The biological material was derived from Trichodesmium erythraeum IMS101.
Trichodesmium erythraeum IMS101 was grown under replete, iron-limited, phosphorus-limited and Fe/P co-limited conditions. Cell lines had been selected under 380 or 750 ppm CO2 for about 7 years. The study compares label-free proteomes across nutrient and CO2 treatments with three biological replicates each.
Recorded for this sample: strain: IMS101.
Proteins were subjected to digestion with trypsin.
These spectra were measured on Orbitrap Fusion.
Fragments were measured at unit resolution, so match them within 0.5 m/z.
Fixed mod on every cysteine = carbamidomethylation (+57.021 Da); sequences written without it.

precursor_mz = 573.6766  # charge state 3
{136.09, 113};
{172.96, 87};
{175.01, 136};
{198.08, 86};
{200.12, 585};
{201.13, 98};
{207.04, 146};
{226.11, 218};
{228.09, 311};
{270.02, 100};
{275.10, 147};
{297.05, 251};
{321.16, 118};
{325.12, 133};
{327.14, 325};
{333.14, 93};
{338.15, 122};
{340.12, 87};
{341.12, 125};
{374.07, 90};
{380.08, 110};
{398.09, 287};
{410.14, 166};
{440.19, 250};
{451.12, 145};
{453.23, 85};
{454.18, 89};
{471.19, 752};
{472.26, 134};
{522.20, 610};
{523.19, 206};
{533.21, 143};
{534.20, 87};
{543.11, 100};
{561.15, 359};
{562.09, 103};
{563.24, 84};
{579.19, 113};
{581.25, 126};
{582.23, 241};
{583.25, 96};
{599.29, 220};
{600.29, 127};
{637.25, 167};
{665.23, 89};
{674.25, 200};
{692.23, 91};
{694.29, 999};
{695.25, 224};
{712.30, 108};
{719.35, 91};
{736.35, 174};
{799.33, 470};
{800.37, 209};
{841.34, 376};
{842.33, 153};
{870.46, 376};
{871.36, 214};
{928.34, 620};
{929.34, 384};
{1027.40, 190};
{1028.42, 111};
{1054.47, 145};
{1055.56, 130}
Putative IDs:
- NLVLPQALASLQPVGAK (prob. 0.99)
Mods: none; Theoretical neutral mass: 1718.0091 Da; Bond coverage: 12 of 16; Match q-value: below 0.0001
Interpreted peaks: 275.10 = y3 +GAK, 374.07 = y4 +V, 471.19 = y5 +P, 599.29 = y6 +Q, 712.30 = y7 +L, 799.33 = y8 +S, 870.46 = y9 +A, 1054.47 = y11 +AL, 228.09 = b2 +NL, 327.14 = b3 +V, 440.19 = b4 +L, 736.35 = b7 +PQA, 561.15 = b11++, 453.23 = y5-H2O, 454.18 = y5-NH3, 581.25 = y6-H2O, 582.23 = y6-NH3, 694.29 = y7-H2O, 719.35 = b7-NH3, 200.12 = a2 or y2-H2O, 472.26 = y5 isotope, 583.25 = y6-NH3 isotope, 695.25 = y7-H2O isotope, 800.37 = y8 isotope, 871.36 = y9 isotope